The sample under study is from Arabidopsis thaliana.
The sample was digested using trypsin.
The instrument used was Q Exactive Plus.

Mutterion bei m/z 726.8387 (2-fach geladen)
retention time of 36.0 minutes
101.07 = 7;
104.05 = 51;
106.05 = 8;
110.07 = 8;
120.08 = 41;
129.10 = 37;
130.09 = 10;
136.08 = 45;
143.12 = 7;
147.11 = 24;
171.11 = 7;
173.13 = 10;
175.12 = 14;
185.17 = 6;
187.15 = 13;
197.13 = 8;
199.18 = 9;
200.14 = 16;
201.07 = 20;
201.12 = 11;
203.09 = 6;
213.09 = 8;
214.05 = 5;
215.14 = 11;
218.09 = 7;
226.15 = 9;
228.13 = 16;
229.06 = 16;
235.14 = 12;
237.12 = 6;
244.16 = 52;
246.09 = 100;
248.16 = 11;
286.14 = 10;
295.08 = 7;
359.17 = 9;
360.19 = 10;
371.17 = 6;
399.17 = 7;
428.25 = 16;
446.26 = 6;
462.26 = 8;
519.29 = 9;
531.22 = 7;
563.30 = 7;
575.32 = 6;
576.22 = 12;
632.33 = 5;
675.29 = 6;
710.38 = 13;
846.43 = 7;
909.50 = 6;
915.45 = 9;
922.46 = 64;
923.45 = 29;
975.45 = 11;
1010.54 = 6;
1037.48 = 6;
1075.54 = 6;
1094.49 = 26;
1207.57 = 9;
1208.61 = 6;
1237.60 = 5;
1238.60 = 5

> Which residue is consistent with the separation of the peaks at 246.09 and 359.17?
The distance between the peaks is 113.08, which fits the residue mass of leucine or isoleucine (L/I), 113.08.

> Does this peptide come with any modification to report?
The answer is no.

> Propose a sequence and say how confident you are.
MNLGDPDFTDVTK
Confidence: very strong

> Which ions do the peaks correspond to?
y1	147.11
y2	248.16
y4	462.26
y5	563.30
y6	710.38
y8	922.46
y9	1037.48
y10	1094.49
y11	1207.57
b2	246.09
b3	359.17
b5	531.22
y1-H2O	129.10
y1-NH3	130.09
b2-NH3	229.06
b4-NH3	399.17
a2	218.09
internal LG-CO	143.12
internal LG	171.11
internal VT-CO	173.13
internal NL-CO	200.14
internal VT	201.12
internal DP	213.09
internal NL	228.13
internal LGD	286.14
immonium M	104.05
immonium F	120.08

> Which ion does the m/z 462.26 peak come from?
The ion observed at m/z 462.26 is y4. It represents the last 4 residues (DVTK), charge 1+.